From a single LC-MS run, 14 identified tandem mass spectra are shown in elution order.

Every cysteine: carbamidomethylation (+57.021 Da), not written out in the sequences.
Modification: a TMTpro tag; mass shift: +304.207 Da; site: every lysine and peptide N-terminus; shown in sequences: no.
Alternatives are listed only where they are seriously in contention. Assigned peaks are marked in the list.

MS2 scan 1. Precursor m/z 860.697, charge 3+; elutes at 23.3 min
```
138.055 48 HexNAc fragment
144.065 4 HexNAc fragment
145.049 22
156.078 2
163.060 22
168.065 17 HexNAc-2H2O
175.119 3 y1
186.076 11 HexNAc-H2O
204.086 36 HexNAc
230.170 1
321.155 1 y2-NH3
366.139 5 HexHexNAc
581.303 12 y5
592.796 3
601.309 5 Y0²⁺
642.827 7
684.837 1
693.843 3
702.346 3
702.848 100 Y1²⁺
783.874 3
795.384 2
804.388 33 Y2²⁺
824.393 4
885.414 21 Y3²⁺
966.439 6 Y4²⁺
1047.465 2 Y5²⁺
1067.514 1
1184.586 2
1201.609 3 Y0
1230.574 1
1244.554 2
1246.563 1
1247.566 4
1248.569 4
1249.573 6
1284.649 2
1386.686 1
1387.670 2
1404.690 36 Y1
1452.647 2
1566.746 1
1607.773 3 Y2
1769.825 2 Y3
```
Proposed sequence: SN[+1378.4757]DSGVYR, probability 0.90
PTMs: an N-glycan of composition HexNAc2Hex6 on N2 | Protein: Aggrecan core protein (ACAN, P16112) | Observed mass: 2579.069 Da | Order not fixed by the main ion series: S1-D3, S4-Y7

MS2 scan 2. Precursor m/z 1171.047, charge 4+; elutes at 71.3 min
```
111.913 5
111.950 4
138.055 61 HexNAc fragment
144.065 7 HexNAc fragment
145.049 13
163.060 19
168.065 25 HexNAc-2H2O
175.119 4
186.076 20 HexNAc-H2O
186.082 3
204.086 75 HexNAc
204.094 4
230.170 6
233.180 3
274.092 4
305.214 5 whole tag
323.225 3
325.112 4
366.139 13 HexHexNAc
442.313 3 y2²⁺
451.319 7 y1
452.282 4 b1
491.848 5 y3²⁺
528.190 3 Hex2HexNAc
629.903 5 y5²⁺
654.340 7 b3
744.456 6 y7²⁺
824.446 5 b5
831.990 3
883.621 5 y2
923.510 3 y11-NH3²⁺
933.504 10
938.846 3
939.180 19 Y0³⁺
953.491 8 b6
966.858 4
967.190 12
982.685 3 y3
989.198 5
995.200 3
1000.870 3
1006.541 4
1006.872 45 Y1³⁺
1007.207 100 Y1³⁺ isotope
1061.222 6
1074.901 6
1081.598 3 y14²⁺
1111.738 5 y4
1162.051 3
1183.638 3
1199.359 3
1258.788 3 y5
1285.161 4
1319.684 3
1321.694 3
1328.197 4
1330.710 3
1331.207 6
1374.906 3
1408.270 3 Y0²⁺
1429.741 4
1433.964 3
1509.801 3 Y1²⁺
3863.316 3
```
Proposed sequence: FSDGLESNSSTQFEVKK carrying about 1865 Da of N-glycan of unsettled composition, taking the precursor as the M+1 isotope peak, probability 0.90
Observed mass: 4680.159 Da

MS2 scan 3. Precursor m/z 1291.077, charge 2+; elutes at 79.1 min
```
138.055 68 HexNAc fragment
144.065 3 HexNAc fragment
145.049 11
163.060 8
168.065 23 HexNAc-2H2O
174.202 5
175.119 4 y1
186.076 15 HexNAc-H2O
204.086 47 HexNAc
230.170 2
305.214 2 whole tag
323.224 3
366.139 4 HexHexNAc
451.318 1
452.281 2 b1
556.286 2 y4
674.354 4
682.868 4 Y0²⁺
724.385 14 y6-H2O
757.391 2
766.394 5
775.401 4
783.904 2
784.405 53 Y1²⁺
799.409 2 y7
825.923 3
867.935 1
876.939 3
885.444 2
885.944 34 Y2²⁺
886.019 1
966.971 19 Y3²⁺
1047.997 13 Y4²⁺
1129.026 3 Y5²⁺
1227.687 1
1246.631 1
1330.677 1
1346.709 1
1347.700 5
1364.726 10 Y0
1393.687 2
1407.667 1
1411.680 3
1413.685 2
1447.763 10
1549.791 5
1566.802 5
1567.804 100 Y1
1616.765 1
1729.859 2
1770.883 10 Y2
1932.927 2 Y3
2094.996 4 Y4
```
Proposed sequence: FN[+1216.4229]GSVSFFR, probability 0.90
PTMs: an N-glycan of composition HexNAc2Hex5 on N2 | Protein: Microfibril-associated glycoprotein 4 (MFAP4, P55083) | Observed mass: 2580.139 Da | Order not fixed by the main ion series: G3-V5, S6-F8

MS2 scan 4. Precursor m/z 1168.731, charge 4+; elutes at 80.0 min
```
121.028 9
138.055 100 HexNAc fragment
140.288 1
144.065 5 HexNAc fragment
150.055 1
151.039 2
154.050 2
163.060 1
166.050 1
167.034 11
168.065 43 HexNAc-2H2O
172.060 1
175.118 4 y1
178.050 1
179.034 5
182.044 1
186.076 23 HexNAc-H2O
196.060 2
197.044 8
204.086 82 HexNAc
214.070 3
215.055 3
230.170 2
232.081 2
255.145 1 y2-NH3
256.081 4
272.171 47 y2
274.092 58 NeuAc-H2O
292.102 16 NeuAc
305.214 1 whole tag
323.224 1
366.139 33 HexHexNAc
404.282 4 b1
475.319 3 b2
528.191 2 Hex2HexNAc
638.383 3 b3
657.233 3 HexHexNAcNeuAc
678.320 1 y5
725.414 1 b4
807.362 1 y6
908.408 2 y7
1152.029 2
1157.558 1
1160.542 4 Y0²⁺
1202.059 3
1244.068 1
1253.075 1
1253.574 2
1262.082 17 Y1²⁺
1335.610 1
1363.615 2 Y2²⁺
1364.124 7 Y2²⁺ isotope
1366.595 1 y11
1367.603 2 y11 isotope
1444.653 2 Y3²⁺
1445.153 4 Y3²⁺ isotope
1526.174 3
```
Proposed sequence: VAYSNDSANWTEYQDPR plus an N-glycan near 2352 Da; its composition is open, probability 0.90
Observed mass: 4670.895 Da

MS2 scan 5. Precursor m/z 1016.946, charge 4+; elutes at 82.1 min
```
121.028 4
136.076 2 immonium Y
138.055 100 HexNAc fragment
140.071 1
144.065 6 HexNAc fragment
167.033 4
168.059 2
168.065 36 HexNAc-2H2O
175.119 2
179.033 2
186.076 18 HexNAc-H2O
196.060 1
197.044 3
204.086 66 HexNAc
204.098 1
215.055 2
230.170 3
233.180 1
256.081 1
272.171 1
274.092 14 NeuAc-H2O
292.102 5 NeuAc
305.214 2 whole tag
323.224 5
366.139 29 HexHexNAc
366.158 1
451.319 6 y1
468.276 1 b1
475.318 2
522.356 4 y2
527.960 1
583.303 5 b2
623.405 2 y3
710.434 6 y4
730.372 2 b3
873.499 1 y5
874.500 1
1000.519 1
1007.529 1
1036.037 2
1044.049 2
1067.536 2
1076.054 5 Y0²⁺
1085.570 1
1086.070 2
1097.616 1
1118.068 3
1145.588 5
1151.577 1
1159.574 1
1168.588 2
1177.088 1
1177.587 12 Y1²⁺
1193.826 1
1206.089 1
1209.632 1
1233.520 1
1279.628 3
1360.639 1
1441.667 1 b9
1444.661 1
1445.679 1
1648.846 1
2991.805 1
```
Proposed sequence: YDFN[+1913.6770]SSM[+15.9949]LYSTAK, probability 0.90
PTMs: an N-glycan of composition HexNAc4Hex5NeuAc1 on N4 and oxidation on M7 | Protein: Apolipoprotein B-100 (APOB, P04114) | Observed mass: 4063.755 Da | Order not fixed by the main ion series: N4-L8

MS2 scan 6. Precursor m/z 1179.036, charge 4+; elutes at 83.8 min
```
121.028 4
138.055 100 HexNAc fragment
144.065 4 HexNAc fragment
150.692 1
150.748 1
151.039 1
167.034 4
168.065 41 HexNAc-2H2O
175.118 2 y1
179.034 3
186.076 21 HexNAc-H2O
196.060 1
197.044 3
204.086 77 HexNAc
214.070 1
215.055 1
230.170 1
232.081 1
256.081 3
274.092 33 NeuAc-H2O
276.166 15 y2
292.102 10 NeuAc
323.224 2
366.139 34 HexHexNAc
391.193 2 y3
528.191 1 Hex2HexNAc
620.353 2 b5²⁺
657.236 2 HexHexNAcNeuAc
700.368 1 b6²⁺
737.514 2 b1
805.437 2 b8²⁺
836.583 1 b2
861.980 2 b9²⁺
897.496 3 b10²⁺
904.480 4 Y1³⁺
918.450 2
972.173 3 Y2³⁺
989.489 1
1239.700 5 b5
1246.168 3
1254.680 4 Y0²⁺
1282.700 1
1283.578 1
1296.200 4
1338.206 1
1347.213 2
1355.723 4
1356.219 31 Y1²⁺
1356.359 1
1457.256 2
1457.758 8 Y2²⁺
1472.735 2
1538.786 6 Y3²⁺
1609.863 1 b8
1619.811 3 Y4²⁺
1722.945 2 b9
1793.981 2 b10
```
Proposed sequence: KVCQDCPLLAPLN[+2204.7724]DTR, probability 0.90
PTMs: an N-glycan of composition HexNAc4Hex5NeuAc2 on N13 | Protein: Alpha-2-HS-glycoprotein (AHSG, P02765) | Observed mass: 4712.115 Da | Order not fixed by the main ion series: C3-D5, P7-L8, P11-N13

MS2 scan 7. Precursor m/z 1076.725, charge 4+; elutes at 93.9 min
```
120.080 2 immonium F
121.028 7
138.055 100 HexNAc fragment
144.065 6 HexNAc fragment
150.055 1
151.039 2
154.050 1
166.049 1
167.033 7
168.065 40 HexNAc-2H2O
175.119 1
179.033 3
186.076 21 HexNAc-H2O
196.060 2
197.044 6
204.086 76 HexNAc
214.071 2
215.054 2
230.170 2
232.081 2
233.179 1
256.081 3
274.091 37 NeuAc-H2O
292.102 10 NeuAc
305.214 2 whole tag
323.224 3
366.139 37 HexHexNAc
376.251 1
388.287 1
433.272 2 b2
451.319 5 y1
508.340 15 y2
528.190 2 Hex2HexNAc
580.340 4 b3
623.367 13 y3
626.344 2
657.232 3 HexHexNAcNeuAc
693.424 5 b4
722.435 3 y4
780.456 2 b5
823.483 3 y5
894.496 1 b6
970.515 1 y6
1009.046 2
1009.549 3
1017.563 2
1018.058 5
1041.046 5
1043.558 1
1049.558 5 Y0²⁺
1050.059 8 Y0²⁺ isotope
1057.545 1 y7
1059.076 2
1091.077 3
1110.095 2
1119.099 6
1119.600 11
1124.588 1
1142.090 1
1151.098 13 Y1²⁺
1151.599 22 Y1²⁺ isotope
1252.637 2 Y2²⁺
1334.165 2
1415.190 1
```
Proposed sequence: GAFISN[+2204.7724]FSM[+15.9949]TVDGK at M+1, probability 0.90
PTMs: an N-glycan of composition HexNAc4Hex5NeuAc2 on N6 and oxidation on M9 | Protein: Inter-alpha-trypsin inhibitor heavy chain H2 (ITIH2, P19823) | Observed mass: 4302.871 Da (M+1 peak) | Order not fixed by the main ion series: G1-A2

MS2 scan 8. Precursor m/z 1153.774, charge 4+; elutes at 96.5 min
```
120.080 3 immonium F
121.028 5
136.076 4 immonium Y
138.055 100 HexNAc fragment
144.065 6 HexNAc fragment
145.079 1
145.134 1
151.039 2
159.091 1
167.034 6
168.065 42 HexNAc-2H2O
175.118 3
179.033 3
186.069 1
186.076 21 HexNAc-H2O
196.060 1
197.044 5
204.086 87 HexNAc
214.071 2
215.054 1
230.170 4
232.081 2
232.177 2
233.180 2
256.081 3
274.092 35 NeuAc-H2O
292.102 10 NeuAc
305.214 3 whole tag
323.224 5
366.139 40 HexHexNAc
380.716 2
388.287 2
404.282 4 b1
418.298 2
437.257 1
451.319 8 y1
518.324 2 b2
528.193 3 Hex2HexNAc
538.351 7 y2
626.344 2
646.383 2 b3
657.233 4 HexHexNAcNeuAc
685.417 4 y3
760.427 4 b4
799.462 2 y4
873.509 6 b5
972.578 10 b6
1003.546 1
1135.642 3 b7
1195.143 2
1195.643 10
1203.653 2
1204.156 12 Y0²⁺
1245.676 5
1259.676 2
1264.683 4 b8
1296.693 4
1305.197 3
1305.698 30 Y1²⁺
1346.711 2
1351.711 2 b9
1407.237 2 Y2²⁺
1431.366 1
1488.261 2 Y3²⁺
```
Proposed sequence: VNQNLVYESGSLN[+2204.7724]FSK, probability 0.90
PTMs: an N-glycan of composition HexNAc4Hex5NeuAc2 on N13 | Protein: Apolipoprotein B-100 (APOB, P04114) | Observed mass: 4611.067 Da | Order not fixed by the main ion series: G10-L12

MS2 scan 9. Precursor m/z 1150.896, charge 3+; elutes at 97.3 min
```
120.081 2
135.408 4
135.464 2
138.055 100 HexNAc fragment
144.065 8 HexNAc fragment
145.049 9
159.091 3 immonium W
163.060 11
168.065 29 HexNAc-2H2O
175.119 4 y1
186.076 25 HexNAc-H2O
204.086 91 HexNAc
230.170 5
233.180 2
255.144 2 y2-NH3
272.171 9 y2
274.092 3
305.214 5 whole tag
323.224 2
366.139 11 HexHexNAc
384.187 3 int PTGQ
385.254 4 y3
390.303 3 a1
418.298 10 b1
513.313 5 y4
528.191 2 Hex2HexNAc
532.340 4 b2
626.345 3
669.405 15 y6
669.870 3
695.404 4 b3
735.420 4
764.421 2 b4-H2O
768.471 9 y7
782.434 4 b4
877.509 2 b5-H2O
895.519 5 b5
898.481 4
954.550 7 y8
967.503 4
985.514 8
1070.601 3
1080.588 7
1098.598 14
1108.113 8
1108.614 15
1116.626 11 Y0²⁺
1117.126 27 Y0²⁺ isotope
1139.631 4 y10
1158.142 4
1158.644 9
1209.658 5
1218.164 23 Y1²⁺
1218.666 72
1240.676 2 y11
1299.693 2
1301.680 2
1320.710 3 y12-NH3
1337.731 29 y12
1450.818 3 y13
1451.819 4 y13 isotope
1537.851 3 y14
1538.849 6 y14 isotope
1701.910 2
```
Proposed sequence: LNYSLPTGQWVGVQLPR with an N-glycan of about 1216 Da, composition not settled, taking the precursor as the M+2 isotope peak, probability 0.90
Observed mass: 3449.666 Da

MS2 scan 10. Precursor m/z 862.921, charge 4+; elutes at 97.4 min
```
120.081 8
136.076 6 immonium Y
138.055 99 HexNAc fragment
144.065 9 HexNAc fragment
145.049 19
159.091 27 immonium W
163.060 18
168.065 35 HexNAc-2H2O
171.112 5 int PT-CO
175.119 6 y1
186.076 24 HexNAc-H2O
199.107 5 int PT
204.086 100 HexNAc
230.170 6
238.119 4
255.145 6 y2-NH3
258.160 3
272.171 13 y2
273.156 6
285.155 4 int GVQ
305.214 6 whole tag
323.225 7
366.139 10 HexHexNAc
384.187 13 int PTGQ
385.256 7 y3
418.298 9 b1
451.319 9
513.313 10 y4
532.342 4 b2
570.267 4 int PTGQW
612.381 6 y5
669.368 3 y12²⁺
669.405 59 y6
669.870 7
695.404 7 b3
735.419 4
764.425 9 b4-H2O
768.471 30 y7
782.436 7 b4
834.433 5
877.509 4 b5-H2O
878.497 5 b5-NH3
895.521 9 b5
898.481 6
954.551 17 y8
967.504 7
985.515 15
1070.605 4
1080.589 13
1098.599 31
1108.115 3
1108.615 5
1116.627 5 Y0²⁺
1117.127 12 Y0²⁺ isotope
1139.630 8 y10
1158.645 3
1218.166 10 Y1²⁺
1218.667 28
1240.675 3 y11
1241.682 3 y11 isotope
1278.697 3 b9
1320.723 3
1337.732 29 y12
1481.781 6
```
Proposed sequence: LN[+1216.4229]YSLPTGQWVGVQLPR, probability 0.90
PTMs: an N-glycan of composition HexNAc2Hex5 on N2 | Protein: Tenascin (TNC, P24821) | Observed mass: 3447.655 Da | Order not fixed by the main ion series: G8-Q9

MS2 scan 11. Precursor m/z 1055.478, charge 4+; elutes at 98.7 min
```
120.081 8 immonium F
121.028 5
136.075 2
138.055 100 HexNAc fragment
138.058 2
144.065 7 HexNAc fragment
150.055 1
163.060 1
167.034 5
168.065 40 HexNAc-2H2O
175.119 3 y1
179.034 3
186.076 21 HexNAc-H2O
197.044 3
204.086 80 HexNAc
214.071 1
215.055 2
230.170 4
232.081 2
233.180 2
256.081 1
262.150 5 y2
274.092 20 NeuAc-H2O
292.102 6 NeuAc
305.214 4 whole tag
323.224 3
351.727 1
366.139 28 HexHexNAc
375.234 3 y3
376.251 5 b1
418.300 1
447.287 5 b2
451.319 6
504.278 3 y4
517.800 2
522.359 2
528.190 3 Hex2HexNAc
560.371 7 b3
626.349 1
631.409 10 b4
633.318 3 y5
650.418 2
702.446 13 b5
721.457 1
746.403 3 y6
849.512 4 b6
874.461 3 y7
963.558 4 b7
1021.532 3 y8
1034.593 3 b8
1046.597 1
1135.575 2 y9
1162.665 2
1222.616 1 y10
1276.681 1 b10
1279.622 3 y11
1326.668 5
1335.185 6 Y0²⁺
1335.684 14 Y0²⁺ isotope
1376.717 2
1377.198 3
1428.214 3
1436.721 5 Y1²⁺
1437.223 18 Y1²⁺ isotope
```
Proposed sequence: AALAAFNAQNN[+1548.5448]GSNFQLEEISR at M+1, probability 0.90
PTMs: an N-glycan of composition HexNAc3Hex4NeuAc1 on N11 | Protein: Alpha-2-HS-glycoprotein (AHSG, P02765) | Observed mass: 4217.883 Da (M+1 peak) | Order not fixed by the main ion series: Q9-N10

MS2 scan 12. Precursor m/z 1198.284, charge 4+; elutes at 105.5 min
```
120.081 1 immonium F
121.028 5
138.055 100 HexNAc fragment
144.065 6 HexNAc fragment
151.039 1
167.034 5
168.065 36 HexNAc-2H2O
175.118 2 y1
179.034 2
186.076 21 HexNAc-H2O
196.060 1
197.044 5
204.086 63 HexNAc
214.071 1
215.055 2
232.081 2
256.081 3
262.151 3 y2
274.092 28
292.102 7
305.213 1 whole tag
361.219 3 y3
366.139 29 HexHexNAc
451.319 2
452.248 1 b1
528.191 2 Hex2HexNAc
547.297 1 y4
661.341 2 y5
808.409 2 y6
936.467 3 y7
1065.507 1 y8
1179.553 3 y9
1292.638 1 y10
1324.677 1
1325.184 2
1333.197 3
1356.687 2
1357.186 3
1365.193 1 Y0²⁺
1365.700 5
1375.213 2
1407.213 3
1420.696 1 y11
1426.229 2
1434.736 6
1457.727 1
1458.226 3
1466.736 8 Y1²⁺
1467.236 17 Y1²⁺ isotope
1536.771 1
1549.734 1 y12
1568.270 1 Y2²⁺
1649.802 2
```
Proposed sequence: M[+15.9949]LNTSSLLEQLNEQFNWVSR carrying about 2061 Da of N-glycan of unsettled composition, probability 0.90
Observed mass: 4789.107 Da

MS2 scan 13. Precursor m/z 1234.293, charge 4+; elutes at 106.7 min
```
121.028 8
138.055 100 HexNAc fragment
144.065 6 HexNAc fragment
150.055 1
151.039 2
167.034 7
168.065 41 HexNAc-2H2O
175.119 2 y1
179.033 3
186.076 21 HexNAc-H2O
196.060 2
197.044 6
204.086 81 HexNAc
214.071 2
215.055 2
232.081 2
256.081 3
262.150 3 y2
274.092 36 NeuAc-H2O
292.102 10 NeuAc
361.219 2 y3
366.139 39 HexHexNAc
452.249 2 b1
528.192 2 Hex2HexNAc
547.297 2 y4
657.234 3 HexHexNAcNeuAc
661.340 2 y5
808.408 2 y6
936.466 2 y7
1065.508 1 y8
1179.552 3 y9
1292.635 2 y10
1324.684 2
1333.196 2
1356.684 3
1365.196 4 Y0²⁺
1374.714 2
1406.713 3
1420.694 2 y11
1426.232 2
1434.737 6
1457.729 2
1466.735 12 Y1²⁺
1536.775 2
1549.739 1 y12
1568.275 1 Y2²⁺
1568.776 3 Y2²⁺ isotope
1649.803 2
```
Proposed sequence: M[+15.9949]LN[+2204.7724]TSSLLEQLNEQFNWVSR, probability 0.90
PTMs: oxidation on M1 and an N-glycan of composition HexNAc4Hex5NeuAc2 on N3 | Protein: Clusterin (CLU, P10909) | Observed mass: 4933.143 Da | Order not fixed by the main ion series: L2-L8

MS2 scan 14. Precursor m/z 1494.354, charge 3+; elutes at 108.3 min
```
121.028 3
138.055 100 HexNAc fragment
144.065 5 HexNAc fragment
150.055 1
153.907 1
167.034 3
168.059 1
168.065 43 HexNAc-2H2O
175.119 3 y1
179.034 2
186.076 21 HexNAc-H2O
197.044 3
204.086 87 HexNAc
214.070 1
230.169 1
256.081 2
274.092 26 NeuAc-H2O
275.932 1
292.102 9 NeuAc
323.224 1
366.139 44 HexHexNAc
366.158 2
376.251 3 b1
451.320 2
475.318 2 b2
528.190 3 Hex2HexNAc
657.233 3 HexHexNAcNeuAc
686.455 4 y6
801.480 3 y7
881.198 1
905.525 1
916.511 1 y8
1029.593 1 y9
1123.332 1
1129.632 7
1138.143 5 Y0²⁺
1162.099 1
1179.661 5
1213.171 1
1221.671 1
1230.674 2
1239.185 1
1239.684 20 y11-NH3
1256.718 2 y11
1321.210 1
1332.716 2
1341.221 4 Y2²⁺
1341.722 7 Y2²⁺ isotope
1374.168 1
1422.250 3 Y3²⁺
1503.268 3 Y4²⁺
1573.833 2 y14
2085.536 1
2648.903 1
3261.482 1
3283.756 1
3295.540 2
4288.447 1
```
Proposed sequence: AVN[+2204.7724]ITSENLIDDVVSLIR at M+1, probability 0.90
PTMs: an N-glycan of composition HexNAc4Hex5NeuAc2 on N3 | Protein: Complement component C9 (C9, P02748) | Observed mass: 4480.040 Da (M+1 peak) | Order not fixed by the main ion series: N3-I4, T5-E7, N8-L9, V13-I17

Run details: Species of origin: Homo sapiens. The protease here was trypsin. Recorded with HCD fragmentation (instrument: Orbitrap Exploris 480).